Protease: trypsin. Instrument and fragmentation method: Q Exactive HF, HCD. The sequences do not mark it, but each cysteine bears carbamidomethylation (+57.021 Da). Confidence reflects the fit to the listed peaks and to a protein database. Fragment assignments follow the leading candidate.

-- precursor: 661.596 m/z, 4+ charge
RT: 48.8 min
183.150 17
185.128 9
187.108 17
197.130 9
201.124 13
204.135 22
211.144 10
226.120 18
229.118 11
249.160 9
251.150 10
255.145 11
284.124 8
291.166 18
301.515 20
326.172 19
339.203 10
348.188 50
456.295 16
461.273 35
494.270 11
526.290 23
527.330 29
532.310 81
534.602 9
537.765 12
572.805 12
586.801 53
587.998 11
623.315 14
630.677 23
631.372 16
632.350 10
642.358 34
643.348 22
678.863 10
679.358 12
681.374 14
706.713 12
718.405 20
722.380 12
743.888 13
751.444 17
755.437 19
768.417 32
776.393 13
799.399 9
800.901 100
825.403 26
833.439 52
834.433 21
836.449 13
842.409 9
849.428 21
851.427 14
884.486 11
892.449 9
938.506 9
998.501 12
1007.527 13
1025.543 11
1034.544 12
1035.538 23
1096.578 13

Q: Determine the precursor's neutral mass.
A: The m/z less the proton mass (1.00728), all multiplied by 4, is 2642.355 Da.

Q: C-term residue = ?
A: K, that is, lysine.

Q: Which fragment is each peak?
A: 800.901 [b14(2+)] | 532.310 [y6] | 586.801 [b10(2+)] | 833.439 [y9] | 348.188 [y4] | 461.273 [y5] | 825.403 [b7] | 1035.538 [b9] | 204.135 [y2] | 643.348 [b11(2+)] | 849.428 [b15(2+)] | 718.405 [y8] | 326.172 [int(DPL)] | 291.166 [y3] | 187.108 [y2-NH3] | 183.150 [int(PI-CO)] | 631.372 [y7] | 201.124 [int(LD-CO)] | 229.118 [int(LD)] | 251.150 [int(IH)] | 211.144 [int(PI)] | 678.863 [b12(2+)] | 185.128 [int(IA)]

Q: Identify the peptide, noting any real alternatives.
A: LRHETGMPIHIAEDPLDSVALGSGK
Conf.: 99%
Another precursor seems to contribute: AVRLPVDRRPTGEEIAELDAALPR/4 at m/z 661.87, with 456.295 [y4] | 527.330 [y5] | 642.358 [y6] | 751.444 [b7] | 755.437 [y7] | 884.486 [y8]